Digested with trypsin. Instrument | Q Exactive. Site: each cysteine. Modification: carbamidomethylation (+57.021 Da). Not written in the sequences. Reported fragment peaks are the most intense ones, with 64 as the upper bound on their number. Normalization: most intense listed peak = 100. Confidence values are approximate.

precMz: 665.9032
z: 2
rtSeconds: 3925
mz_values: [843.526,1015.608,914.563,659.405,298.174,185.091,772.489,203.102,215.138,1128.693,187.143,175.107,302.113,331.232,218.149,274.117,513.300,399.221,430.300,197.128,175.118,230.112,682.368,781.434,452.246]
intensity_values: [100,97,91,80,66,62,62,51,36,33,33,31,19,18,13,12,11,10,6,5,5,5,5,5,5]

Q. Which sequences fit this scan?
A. TTLTAAITQVLAK - 0.99

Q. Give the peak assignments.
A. a2 175.107, b2-18 185.091, int(TL-28) 187.143, int(TL-18) 197.128, b2 203.102, int(TL) 215.138, y2 218.149, int(TQ) 230.112, b3-18 298.174, y3 331.232, b4-18 399.221, y4 430.300, y6 659.405, y7 772.489, y8 843.526, y9 914.563, y10 1015.608, y11 1128.693